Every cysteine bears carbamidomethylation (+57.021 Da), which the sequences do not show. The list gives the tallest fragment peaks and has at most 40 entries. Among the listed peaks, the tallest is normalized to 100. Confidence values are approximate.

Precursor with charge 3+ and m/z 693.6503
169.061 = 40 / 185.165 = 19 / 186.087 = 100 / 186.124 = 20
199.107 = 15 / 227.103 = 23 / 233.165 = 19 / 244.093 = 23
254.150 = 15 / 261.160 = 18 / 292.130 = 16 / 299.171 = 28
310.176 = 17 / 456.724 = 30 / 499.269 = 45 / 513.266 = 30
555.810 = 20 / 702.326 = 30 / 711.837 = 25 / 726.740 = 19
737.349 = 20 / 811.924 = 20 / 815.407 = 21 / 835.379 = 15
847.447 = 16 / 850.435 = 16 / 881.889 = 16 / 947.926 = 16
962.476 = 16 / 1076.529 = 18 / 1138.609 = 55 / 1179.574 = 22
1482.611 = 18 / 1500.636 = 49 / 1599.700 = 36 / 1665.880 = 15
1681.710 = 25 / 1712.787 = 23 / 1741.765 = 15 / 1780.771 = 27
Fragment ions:
mz,ion
169.06,b2-17
186.09,b2
299.17,b3
310.18,y2
881.89,y15-18^2+
1681.71,y14
1780.77,y15
Top candidate: GQLVSLSEQNLVDCSTKY with a calcium ion in place of two protons (+37.947 Da) (unlocalised) [weak, 40%] / other [weak, 60%]

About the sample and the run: The sample derives from Caenorhabditis elegans. Recorded for this sample: strain: syp-4::ha(ie29); gfp::cosa-1(meIs8); genotype: HA-tagged SYP-4, GFP-tagged COSA-1; material: meiotic nuclei from germline; time: young adult (48 hours after L1); medium: peptone-enriched nematode growth medium with E. coli OP50; treatment: bait: anti-HA antibody (SYP-4::HA); extract: anti-HA immunoprecipitation, in-gel digestion. The protease used was chymotrypsin.